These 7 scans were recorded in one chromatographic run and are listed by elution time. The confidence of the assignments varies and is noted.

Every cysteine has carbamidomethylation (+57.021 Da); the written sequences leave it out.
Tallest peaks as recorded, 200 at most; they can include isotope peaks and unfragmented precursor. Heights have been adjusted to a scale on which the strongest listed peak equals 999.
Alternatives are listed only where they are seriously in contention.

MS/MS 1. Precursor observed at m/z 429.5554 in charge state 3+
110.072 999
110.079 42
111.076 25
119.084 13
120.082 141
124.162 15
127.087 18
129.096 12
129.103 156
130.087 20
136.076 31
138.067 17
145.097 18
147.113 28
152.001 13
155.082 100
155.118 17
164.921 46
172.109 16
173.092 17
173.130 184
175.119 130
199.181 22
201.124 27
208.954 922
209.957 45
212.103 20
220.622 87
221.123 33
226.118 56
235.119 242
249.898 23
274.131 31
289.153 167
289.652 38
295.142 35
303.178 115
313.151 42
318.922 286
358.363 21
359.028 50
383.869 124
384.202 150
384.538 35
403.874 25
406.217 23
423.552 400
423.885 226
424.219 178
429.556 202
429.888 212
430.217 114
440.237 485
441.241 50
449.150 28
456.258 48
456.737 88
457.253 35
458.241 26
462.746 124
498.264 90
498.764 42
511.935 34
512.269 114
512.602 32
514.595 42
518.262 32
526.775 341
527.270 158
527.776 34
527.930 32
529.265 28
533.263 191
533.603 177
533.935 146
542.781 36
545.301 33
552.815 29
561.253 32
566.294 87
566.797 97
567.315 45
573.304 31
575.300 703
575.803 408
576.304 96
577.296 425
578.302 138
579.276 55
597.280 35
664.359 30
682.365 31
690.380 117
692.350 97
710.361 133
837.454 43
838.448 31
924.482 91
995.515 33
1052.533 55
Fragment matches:
  110.072 imm(H)
  111.076 imm(H) iso1
  120.082 imm(F)
  127.087 PG-28 internal
  155.082 PG internal
  175.119 y1
  220.622 y3^2+
  221.123 y3^2+ iso1
  226.118 PGA internal
  235.119 b2
  274.131 b3-18
  289.153 y4^2+
  289.652 y4^2+ iso1
  303.178 y2
  313.151 PGAS internal
  383.869 y10^3+
  384.202 y10^3+ iso1
  384.538 y10^3+ iso2
  423.552 prec-18^3+
  423.885 prec-18^3+ iso1
  424.219 prec-18^3+ iso2
  429.556 prec^3+
  429.888 prec^3+ iso1
  440.237 y3
  441.241 y3 iso1
  462.746 y7^2+
  498.264 y8^2+
  498.764 y8^2+ iso1
  518.262 y9-17^2+
  526.775 y9^2+
  566.294 y10-18^2+
  566.797 y10-18^2+ iso1
  573.304 PGASFL internal
  575.300 y10^2+
  575.803 y10^2+ iso1
  576.304 y10^2+ iso2
  577.296 y4
  578.302 y4 iso1
  597.280 b6
  682.365 a7
  690.380 y5
  692.350 b7-18
  710.361 b7
  837.454 y6
  924.482 y7
  995.515 y8
  1052.533 y9
Peptide: HPGASFLHHQR
ID confidence: 99%
Other contenders: none
Modifications: none; Elemental formula: C57H83N21O14; Precursor mass error: +1.2 ppm; Share of listed intensity explained: 67%; Cleavages seen: 10 of 10; Protein match: Low-density lipoprotein receptor class A domain-containing protein 4 (LDLRAD4, O15165); Residues: 262-272; Species: Homo sapiens; Order not fixed by the main ion series: none

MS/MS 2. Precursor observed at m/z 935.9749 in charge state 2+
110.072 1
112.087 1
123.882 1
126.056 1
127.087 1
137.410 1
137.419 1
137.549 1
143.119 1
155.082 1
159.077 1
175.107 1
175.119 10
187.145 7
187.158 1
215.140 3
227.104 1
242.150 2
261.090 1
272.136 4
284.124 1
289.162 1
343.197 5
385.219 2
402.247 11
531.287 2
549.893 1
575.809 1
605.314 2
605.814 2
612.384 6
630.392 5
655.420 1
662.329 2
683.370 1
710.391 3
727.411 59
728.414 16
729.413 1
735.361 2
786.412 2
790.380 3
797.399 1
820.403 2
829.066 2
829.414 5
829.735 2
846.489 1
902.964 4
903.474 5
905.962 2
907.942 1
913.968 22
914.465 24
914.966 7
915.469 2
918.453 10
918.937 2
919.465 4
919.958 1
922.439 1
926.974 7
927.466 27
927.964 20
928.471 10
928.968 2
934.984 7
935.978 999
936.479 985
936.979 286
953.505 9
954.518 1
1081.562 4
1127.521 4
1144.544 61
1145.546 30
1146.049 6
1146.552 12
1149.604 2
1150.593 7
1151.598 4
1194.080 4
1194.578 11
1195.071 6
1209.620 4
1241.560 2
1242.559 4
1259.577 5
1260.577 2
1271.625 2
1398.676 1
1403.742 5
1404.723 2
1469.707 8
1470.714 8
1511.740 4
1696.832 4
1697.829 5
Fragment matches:
  112.087 imm(R-17)
  175.119 y1
  187.145 a2
  215.140 b2
  227.104 PE internal
  242.150 LQ internal
  261.090 ME internal
  272.136 y2-17
  289.162 y2
  343.197 b3
  385.219 y3-17
  402.247 y3
  531.287 y4
  605.314 b10^2+
  605.814 b10^2+ iso1
  612.384 b5
  662.329 y5
  710.391 b6-17
  727.411 b6
  728.414 b6 iso1
  729.413 b6 iso2
  735.361 b12^2+
  790.380 y6
  820.403 y13-17^2+
  918.453 y7
  926.974 prec-18^2+
  927.466 prec-17^2+
  927.964 prec-17^2+ iso1
  928.471 prec-17^2+ iso2
  928.968 prec-17^2+ iso3
  935.978 prec^2+
  936.479 prec^2+ iso1
  936.979 prec^2+ iso2
  953.505 b8
  1081.562 b9
  1127.521 y9-17
  1144.544 y9
  1145.546 y9 iso1
  1146.552 y9 iso2
  1209.620 b10
  1241.560 y10-18
  1259.577 y10
  1260.577 y10 iso1
  1469.707 b12
  1470.714 b12 iso1
  1511.740 y12-17
  1696.832 b14
  1697.829 b14 iso1
Peptide: TLQLRDPEQQMELNR
ID confidence: 99%
Other contenders: none
Modifications: none; Elemental formula: C77H131N25O27S; Precursor mass error: -0.8 ppm; Share of listed intensity explained: 94%; Cleavages seen: 11 of 14; Protein match: Low-density lipoprotein receptor class A domain-containing protein 4 (LDLRAD4, O15165); Residues: 188-202; Species: Homo sapiens; Order not fixed by the main ion series: T1-L2, L4-R5, P7-E8

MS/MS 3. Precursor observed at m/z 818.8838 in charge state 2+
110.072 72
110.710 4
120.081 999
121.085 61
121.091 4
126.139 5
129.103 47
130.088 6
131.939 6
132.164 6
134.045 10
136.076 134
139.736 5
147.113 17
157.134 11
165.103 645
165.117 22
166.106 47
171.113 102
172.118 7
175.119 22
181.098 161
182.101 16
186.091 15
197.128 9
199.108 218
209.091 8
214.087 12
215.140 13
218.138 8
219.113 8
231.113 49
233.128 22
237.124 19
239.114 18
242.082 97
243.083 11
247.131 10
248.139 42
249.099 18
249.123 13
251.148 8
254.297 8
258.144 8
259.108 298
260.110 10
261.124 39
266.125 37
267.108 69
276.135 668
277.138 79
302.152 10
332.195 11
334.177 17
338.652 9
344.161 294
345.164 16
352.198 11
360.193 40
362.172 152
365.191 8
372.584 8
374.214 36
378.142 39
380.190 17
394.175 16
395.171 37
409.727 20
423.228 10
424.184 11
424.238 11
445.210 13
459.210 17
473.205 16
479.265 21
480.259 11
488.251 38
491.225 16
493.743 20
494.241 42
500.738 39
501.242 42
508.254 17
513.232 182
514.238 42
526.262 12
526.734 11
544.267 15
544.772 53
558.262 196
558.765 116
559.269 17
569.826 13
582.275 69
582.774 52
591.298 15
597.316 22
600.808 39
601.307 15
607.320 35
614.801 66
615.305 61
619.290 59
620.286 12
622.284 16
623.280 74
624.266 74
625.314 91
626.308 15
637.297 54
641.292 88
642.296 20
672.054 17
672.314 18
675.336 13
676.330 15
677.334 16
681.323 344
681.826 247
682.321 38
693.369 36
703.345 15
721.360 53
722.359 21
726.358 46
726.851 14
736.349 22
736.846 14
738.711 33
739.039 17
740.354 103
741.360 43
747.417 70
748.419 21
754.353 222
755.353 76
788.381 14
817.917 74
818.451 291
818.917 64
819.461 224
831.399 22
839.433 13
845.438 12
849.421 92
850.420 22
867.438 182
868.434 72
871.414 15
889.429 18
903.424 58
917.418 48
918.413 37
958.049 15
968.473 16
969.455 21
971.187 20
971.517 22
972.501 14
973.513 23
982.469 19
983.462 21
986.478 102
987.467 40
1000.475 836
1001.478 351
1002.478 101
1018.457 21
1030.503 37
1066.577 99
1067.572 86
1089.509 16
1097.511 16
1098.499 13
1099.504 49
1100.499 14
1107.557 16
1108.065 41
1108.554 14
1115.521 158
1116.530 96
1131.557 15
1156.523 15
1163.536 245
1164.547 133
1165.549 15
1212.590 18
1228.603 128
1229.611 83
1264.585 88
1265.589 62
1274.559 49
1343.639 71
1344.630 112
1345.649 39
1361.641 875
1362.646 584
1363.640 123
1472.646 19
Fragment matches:
  110.072 imm(H)
  120.081 imm(F)
  121.085 imm(F) iso1
  134.045 y1
  136.076 imm(Y)
  171.113 PT-28 internal
  172.118 PT-28 internal iso1
  181.098 PT-18 internal
  182.101 PT-18 internal iso1
  199.108 PT internal
  233.128 YP-28 internal
  239.114 HE-28 internal
  247.131 y2
  248.139 a2
  249.099 HE-18 internal
  259.108 b2-17
  260.110 b2-17 iso1
  261.124 YP internal
  266.125 QH internal
  267.108 HE internal
  276.135 b2
  277.138 b2 iso1
  360.193 PYV internal
  362.172 y6-17^2+
  365.191 VQH internal
  395.171 QHE internal
  488.251 PYVQ internal
  500.738 y8^2+
  501.242 y8^2+ iso1
  508.254 QHEI internal
  513.232 y4
  514.238 y4 iso1
  582.275 y9^2+
  582.774 y9^2+ iso1
  619.290 b5-18
  622.284 PTYPY internal
  623.280 y5-18
  624.266 y5-17
  625.314 PYVQH internal
  637.297 b5
  641.292 y5
  642.296 y5 iso1
  672.314 y11-18^2+
  681.323 y11^2+
  681.826 y11^2+ iso1
  721.360 PTYPYV internal
  722.359 PTYPYV internal iso1
  736.349 y12-18^2+
  736.846 y12-18^2+ iso1
  740.354 y6
  741.360 y6 iso1
  754.353 PYVQHE internal
  755.353 PYVQHE internal iso1
  903.424 y7
  982.469 y8-18
  1000.475 y8
  1001.478 y8 iso1
  1002.478 y8 iso2
  1163.536 y9
  1164.547 y9 iso1
  1165.549 y9 iso2
  1264.585 y10
  1265.589 y10 iso1
  1343.639 y11-18
  1344.630 y11-17
  1361.641 y11
  1362.646 y11 iso1
  1363.640 y11 iso2
Peptide: FQPTYPYVQHEID
ID confidence: 99%
Other contenders: none
Modifications: none; Elemental formula: C77H105N17O23; Precursor mass error: -2.4 ppm; Share of listed intensity explained: 63%; Cleavages seen: 10 of 12; Protein match: Low-density lipoprotein receptor class A domain-containing protein 4 (LDLRAD4, O15165); Residues: 155-167; Species: Homo sapiens; Order not fixed by the main ion series: F1-Q2, H10-E11

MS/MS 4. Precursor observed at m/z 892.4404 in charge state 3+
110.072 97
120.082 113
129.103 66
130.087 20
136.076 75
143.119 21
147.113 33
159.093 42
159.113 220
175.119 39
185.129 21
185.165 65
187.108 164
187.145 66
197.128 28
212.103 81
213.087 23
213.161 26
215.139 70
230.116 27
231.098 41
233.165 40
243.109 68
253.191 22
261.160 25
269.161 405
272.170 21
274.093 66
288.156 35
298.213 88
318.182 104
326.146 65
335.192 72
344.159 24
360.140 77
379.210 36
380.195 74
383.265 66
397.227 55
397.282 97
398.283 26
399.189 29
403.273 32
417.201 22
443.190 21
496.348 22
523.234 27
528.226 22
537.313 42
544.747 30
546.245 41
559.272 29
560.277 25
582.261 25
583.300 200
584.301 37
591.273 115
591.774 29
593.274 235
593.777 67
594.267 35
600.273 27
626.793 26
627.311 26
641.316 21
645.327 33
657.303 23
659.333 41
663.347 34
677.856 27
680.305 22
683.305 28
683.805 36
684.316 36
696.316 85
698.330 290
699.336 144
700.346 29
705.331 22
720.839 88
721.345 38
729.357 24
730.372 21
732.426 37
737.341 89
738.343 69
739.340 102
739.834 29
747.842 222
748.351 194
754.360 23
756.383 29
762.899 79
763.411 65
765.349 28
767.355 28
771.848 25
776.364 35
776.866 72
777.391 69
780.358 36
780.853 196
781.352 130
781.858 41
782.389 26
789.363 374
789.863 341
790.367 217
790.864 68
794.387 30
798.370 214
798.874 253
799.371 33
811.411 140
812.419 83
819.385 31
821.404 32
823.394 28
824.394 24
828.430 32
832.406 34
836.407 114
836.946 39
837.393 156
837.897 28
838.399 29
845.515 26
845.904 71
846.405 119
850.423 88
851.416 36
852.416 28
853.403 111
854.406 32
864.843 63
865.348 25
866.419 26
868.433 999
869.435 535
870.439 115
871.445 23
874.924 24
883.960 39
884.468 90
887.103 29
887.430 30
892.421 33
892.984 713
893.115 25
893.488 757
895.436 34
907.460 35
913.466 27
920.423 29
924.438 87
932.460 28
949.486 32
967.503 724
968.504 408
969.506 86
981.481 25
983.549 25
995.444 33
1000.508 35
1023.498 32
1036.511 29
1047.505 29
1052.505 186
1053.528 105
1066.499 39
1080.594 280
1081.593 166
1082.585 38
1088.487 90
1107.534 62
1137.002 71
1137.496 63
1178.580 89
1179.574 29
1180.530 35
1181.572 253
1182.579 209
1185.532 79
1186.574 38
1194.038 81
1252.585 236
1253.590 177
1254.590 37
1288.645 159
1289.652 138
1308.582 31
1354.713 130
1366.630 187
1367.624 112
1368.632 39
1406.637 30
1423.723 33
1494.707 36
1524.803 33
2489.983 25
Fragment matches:
  110.072 imm(H)
  159.093 imm(W)
  159.113 a2
  185.165 LV-28 internal
  187.108 b2
  187.145 TL-28 internal
  197.128 TL-18 internal
  212.103 QT-18 internal
  213.087 TE-18 internal
  213.161 LV internal
  215.139 TL internal
  230.116 QT internal
  231.098 TE internal
  243.109 NQ internal
  269.161 y2
  288.156 b3
  326.146 NQT-18 internal
  344.159 NQT internal
  360.140 TEE internal
  379.210 y3-18
  380.195 y3-17
  383.265 LVGI internal
  397.227 y3
  399.189 b4-18
  417.201 b4
  443.190 QEAN internal
  528.226 b5-18
  546.245 b5
  582.261 b11-18^2+
  583.300 y4
  584.301 y4 iso1
  591.273 b11^2+
  591.774 b11^2+ iso1
  626.793 b12^2+
  641.316 b6-18
  659.333 b6
  680.305 y5-18
  683.805 b13^2+
  698.330 y5
  699.336 y5 iso1
  739.340 b14-17^2+
  747.842 b14^2+
  789.363 b15-18^2+
  789.863 b15-18^2+ iso1
  790.367 b15-18^2+ iso2
  790.864 b15-18^2+ iso3
  794.387 y6-17
  798.370 b15^2+
  798.874 b15^2+ iso1
  799.371 b15^2+ iso2
  811.411 y6
  812.419 y6 iso1
  845.904 b16-18^2+
  846.405 b16-17^2+
  850.423 y7-18
  851.416 y7-17
  852.416 y7-17 iso1
  853.403 b8
  854.406 b8 iso1
  868.433 y7
  869.435 y7 iso1
  870.439 y7 iso2
  871.445 y7 iso3
  895.436 b17-18^2+
  924.438 b9
  949.486 y8-18
  967.503 y8
  968.504 y8 iso1
  969.506 y8 iso2
  1052.505 b10
  1080.594 y9
  1081.593 y9 iso1
  1252.585 b12
  1253.590 b12 iso1
  1254.590 b12 iso2
  1366.630 b13
  1367.624 b13 iso1
  1368.632 b13 iso2
  1423.723 y12
  1494.707 b14
Peptide: SVTEEIGHAQEANQTLVGIDWQHL
ID confidence: 99%
Other contenders: none
Modifications: none; Elemental formula: C116H179N33O40; Precursor mass error: +0.2 ppm; Share of listed intensity explained: 56%; Cleavages seen: 20 of 23; Protein match: E3 ubiquitin-protein ligase UBR2 (UBR2, Q8IWV8); Residues: 1732-1755; Species: Homo sapiens; Order not fixed by the main ion series: S1-V2, G7-H8, H23-L24
Probable second peptide in the scan: IFGIADDAHIGNLLTSK, 2+, precursor 892.98. Ions: y1 147.113, b2 261.160, b3 318.182, y3 335.192, y7 732.426, y8 845.515, y15 1524.803

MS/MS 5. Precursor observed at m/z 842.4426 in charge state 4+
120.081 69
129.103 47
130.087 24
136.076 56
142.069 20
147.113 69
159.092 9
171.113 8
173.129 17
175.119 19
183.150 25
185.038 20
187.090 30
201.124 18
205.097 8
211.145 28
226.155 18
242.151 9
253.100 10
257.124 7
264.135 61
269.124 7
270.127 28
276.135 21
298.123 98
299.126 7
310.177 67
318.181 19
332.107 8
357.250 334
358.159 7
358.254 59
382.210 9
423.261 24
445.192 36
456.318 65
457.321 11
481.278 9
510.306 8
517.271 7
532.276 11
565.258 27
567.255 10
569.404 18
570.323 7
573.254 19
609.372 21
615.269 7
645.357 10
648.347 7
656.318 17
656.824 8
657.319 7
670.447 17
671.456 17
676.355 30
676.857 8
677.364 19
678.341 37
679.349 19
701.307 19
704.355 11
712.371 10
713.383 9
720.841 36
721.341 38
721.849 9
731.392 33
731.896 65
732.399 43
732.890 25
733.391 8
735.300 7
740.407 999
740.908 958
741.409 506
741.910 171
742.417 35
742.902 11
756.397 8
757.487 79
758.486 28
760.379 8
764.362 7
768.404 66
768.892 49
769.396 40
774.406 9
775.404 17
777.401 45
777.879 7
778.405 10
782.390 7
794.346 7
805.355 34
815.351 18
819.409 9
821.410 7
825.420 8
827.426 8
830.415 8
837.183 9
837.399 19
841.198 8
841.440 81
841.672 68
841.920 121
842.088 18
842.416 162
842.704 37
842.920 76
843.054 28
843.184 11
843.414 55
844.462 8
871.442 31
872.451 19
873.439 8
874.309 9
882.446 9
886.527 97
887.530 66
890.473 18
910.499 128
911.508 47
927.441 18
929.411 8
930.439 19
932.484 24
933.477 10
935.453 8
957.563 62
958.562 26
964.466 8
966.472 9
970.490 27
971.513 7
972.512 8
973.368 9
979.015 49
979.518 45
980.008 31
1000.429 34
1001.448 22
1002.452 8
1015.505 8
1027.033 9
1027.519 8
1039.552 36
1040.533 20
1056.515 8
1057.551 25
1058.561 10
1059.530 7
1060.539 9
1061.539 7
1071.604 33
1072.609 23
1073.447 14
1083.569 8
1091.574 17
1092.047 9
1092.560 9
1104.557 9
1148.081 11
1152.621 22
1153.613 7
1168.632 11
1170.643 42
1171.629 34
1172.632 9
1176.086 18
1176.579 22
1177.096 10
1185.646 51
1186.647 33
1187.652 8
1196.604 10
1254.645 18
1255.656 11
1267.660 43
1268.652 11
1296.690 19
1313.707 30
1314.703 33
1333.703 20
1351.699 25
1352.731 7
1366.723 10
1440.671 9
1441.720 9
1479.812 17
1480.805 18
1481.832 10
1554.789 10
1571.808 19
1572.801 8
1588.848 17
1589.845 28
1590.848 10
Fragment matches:
  120.081 imm(F)
  129.103 y1-18
  130.087 y1-17
  147.113 y1
  357.250 y3
  358.254 y3 iso1
  456.318 y4
  457.321 y4 iso1
  532.276 b9-18^2+
  569.404 y5
  648.347 y12-18^2+
  670.447 y6
  712.371 y13-18^2+
  757.487 y7
  758.486 y7 iso1
  873.439 b7
  886.527 y8
  887.530 y8 iso1
  927.441 b8-17
  957.563 y9
  958.562 y9 iso1
  1039.552 y27^3+
  1071.604 y10
  1072.609 y10 iso1
  1091.574 b18^2+
  1168.632 y11-17
  1185.646 y11
  1186.647 y11 iso1
  1187.652 y11 iso2
  1196.604 b20-18^2+
  1296.690 y12-17
  1313.707 y12
  1314.703 y12 iso1
  1571.808 y14-17
  1572.801 y14-17 iso1
  1588.848 y14
  1589.845 y14 iso1
  1590.848 y14 iso2
Peptide: LHHQRSNAHRGSRLQFQQNNAESTIVPIK
ID confidence: 90%
Other contenders: none
Modifications: none; Elemental formula: C143H232N52O43; Precursor mass error: -4.5 ppm; Share of listed intensity explained: 20%; Cleavages seen: 14 of 28; Protein match: Low-density lipoprotein receptor class A domain-containing protein 4 (LDLRAD4, O15165); Residues: 268-296; Species: Homo sapiens; Order not fixed by the main ion series: L1-H2, H3-N7, A8-Q15, F16-Q17, P27-I28

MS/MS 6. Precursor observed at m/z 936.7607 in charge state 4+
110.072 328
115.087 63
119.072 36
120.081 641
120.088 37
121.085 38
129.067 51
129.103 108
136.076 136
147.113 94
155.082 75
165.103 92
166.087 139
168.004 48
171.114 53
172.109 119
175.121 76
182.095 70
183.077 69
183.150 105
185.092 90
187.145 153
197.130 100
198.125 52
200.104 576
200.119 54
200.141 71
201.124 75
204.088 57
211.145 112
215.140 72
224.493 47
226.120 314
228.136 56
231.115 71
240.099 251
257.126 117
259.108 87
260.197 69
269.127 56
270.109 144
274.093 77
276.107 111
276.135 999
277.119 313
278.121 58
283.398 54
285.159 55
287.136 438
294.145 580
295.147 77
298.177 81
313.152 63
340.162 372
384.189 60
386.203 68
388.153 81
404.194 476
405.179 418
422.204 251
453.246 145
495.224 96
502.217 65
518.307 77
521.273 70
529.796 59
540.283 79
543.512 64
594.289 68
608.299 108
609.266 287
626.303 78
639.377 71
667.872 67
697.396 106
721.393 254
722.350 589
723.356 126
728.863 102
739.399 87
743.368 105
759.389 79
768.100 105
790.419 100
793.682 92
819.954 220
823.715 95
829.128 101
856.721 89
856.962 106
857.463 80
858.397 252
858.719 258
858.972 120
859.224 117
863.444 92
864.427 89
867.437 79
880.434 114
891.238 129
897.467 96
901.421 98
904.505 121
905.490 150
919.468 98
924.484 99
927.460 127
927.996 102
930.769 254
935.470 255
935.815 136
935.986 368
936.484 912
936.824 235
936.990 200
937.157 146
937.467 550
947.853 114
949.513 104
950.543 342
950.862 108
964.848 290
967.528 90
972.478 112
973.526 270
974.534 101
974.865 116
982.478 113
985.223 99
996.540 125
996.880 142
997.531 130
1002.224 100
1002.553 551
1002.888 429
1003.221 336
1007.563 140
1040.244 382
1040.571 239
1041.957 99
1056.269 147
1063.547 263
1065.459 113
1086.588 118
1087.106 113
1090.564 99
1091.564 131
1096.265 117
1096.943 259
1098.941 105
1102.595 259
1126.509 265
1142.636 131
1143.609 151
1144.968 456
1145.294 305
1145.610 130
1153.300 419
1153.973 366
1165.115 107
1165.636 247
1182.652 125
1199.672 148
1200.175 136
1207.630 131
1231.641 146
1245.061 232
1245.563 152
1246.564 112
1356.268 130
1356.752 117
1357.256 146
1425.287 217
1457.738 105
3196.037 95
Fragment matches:
  110.072 imm(H)
  120.081 imm(F)
  121.085 imm(F) iso1
  166.087 y1
  172.109 a2
  182.095 b2-18
  183.077 b2-17
  200.104 b2
  269.127 b3-18
  270.109 b3-17
  276.135 y2-18
  277.119 y2-17
  278.121 y2-17 iso1
  285.159 NLG internal
  287.136 b3
  294.145 y2
  295.147 y2 iso1
  298.177 SPL internal
  313.152 SPQ internal
  340.162 PQN internal
  384.189 b4
  386.203 NLGT internal
  404.194 y3-18
  405.179 y3-17
  422.204 y3
  453.246 PQNL internal
  495.224 b5-17
  518.307 PGLLH internal
  521.273 y4
  608.299 y5
  609.266 b6-17
  721.393 y6
  722.350 b7-17
  723.356 b7-17 iso1
  1002.553 y18^2+
  1040.244 y29^3+
  1040.571 y29^3+ iso1
  1153.300 y32^3+
  1165.636 y21^2+
Peptide: QASPQNLGTPGLLHPQTSPLLHSLVGQ[Deamidated]HILSVQQF
ID confidence: 60%
Other contenders: QASPQNLGTPGLLHPQTSPLLHSLVGQHILSVQQF with an M+1 precursor, 30%; other, 10%
Protein match: Multifunctional protein CAD (CAD, P27708); Residues: 1898-1932; Species: Homo sapiens

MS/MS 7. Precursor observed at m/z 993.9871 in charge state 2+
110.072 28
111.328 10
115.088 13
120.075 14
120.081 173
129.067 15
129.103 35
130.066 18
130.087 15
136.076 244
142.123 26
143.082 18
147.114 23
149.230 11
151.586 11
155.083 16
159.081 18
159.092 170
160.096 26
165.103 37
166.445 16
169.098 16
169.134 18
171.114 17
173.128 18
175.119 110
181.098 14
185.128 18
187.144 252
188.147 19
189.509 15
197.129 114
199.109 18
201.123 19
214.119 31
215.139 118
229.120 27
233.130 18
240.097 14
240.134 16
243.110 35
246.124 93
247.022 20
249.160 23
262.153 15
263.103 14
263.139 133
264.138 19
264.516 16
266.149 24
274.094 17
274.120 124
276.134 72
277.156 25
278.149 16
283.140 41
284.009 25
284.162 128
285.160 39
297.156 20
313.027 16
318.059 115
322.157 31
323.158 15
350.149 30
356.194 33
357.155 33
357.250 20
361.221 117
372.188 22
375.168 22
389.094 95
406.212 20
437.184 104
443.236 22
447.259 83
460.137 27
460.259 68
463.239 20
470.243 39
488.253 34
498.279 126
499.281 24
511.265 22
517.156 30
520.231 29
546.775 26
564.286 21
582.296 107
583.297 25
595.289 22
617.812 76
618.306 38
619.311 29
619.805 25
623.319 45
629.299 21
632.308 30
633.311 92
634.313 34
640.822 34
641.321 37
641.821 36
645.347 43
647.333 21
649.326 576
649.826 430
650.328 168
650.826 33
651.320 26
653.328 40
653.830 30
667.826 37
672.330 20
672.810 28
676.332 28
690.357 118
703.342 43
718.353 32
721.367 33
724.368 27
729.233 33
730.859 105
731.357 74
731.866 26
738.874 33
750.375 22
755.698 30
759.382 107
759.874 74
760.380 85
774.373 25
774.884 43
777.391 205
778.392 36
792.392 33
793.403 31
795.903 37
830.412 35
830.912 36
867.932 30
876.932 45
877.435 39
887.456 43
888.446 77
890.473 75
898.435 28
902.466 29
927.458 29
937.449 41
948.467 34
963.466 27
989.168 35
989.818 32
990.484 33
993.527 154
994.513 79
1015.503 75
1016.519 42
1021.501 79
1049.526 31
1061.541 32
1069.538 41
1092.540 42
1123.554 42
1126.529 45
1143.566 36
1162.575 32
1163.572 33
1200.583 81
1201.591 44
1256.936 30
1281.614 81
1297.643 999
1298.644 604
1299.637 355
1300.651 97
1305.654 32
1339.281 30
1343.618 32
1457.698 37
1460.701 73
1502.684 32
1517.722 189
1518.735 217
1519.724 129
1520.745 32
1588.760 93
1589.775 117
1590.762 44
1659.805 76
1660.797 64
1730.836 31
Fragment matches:
  110.072 imm(H)
  115.088 AA-28 internal
  120.081 imm(F)
  129.067 AG internal
  136.076 imm(Y)
  143.082 AA internal
  155.083 PG internal
  175.119 y1
  214.119 AAA internal
  243.110 QN internal
  283.140 PGQ internal
  361.221 y3
  375.168 GYPG internal
  470.243 b6
  498.279 y4
  499.281 y4 iso1
  640.822 y11-17^2+
  641.321 y11-17^2+ iso1
  641.821 y11-17^2+ iso2
  645.347 y5
  649.326 y11^2+
  649.826 y11^2+ iso1
  650.328 y11^2+ iso2
  650.826 y11^2+ iso3
  730.859 y12^2+
  731.357 y12^2+ iso1
  750.375 y13-18^2+
  759.382 y6
  760.380 y6 iso1
  830.412 y15^2+
  830.912 y15^2+ iso1
  887.456 y7
  1015.503 y8
  1126.529 y9-17
  1143.566 y9
  1200.583 y10
  1201.591 y10 iso1
  1297.643 y11
  1298.644 y11 iso1
  1299.637 y11 iso2
  1300.651 y11 iso3
  1460.701 y12
  1517.722 y13
  1518.735 y13 iso1
  1588.760 y14
  1589.775 y14 iso1
  1659.805 y15
  1660.797 y15 iso1
  1730.836 y16
Peptide: [Carbamyl]-AAAAAAGYPGQQQNFHSVR
ID confidence: 90%
Other contenders: none
Modifications: carbamylation on the N-terminus; Elemental formula: C85H127N29O27; Precursor mass error: +7.1 ppm; Share of listed intensity explained: 50%; Cleavages seen: 15 of 18; Protein match: Forkhead box protein C1 (FOXC1, Q12948); Residues: 490-508; Species: Homo sapiens; Order not fixed by the main ion series: A1-A3, S17-V18

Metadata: Biological source: Homo sapiens. Fragmented using HCD.